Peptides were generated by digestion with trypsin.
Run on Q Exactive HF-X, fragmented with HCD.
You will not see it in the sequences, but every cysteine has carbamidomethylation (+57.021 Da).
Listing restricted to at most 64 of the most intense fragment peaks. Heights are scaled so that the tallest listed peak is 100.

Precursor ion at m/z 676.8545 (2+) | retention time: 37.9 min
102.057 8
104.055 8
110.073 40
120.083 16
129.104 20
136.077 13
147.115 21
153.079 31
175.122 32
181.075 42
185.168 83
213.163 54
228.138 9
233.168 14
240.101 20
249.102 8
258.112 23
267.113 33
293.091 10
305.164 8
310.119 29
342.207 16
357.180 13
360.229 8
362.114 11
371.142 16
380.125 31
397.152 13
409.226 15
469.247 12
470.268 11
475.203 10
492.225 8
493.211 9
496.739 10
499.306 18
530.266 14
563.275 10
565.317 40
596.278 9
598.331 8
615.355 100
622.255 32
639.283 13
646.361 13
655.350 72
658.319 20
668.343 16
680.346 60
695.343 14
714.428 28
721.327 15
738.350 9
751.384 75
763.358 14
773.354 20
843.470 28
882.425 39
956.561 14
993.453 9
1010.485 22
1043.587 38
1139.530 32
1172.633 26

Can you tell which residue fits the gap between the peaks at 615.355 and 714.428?
The interval measures 99.073 and matches valine (V), residue mass 99.068.

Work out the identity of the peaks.
147.115 y1 | 360.229 y3 | 615.355 y6 | 714.428 y7 | 843.470 y8 | 956.561 y9 | 1043.587 y10 | 1172.633 y11 | 181.075 b1 | 310.119 b2 | 397.152 b3 | 639.283 b5 | 738.350 b6 | 129.104 y1-H2O | 598.331 y6-NH3 | 470.268 y9-NH3²⁺ | 492.225 b4-H2O | 153.079 a1 | 668.343 precursor-NH3²⁺ | 342.207 internal LEV | 469.247 internal PASNV | 102.057 immonium E | 110.073 immonium H

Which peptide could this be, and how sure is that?
[+43.0058]-HESLEVPASNVK
Reliability: 90%
Next best: none

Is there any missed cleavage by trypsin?
No, none.

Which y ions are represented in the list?
y1, y3, y6, y7, y8, y9, y10 and y11.